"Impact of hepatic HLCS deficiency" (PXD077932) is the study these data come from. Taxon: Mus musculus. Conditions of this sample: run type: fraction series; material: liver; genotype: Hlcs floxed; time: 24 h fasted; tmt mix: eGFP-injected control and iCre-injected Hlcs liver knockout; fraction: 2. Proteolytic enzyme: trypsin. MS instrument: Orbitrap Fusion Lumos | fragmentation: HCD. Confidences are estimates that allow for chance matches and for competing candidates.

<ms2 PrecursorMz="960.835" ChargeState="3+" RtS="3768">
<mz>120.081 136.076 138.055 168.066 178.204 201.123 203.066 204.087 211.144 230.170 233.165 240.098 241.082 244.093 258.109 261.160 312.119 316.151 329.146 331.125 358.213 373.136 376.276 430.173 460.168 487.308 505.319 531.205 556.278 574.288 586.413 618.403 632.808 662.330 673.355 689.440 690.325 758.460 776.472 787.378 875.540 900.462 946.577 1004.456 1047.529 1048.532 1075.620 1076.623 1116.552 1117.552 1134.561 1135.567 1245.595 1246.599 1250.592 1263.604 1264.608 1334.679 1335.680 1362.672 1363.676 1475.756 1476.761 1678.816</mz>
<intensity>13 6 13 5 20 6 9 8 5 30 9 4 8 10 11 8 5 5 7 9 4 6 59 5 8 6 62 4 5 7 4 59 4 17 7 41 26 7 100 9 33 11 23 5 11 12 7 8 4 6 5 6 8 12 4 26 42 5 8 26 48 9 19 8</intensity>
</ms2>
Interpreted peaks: {"776.472": "y5", "505.319": "y2", "618.403": "y3", "376.276": "y1", "689.440": "y4", "875.540": "y6", "230.170": "cleaved tag", "690.325": "b5", "1362.672": "b11", "1263.604": "b10", "946.577": "y7", "662.330": "a5", "120.081": "Imm-F", "1246.599": "b10-H2O 13C", "1048.532": "b8 13C", "258.109": "QE internal", "1047.529": "b8", "900.462": "b7", "244.093": "DQ internal", "331.125": "SDQ internal", "1475.756": "b12", "203.066": "SD internal", "233.165": "a2", "787.378": "b6", "1076.623": "y8 13C", "1245.595": "b10-H2O", "460.168": "SDQE internal", "261.160": "b2", "758.460": "y5-H2O", "673.355": "PIFSEV internal", "329.146": "QEA internal", "574.288": "PIFSE internal", "1075.620": "y8", "1135.567": "b9 13C", "373.136": "DQE internal", "487.308": "y2-H2O", "201.123": "IS internal", "136.076": "Imm-Y", "316.151": "SEV internal", "430.173": "YEH internal", "1134.561": "b9", "211.144": "PI internal", "1334.679": "a11", "1116.552": "b9-H2O", "358.213": "PIF internal", "240.098": "QE-H2O internal"}
Suggested sequence: LFYEHPIFSEVISDQEAVSALEK[+229.1629], near certain
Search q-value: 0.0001; Observed mass: 2879.483 Da; Residues the ladder does not order: L1-F2, Y3-H5, S13-Q15